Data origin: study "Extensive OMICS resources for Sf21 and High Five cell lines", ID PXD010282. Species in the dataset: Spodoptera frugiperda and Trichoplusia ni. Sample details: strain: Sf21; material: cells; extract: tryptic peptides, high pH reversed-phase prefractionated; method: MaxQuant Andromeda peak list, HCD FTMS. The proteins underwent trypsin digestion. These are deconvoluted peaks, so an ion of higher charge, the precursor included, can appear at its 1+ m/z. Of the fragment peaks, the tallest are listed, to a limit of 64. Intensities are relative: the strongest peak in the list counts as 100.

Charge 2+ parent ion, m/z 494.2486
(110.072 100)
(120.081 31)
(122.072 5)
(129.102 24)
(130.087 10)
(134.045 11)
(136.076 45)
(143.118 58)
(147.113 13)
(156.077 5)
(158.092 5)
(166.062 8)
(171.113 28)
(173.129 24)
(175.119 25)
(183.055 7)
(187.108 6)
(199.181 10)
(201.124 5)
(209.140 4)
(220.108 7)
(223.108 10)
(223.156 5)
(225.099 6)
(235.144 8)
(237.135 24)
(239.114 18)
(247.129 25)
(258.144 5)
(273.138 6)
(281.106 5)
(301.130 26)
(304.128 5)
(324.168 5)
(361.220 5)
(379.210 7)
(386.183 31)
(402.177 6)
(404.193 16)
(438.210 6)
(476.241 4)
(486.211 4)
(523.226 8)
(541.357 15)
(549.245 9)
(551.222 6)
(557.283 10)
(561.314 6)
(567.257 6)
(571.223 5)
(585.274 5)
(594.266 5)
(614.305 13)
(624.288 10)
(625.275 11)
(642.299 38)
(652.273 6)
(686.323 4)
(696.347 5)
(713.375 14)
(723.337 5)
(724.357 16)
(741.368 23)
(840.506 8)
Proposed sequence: VHSNFGVID [tentative, 50%] / VHSNFGVLD [tentative, 50%]
Precursor neutral mass: 986.483 Da
Peak assignments, assuming the first:
- 110.072: H immonium
- 120.081: F immonium
- 134.045: y1
- 209.140: a2
- 237.135: b2
- 247.129: y2
- 324.168: b3
- 438.210: b4
- 486.211: internal HSNF
- 557.283: a5
- 585.274: b5
- 614.305: a6
- 624.288: b6-H2O
- 625.275: b6-NH3
- 642.299: b6
- 713.375: a7
- 741.368: b7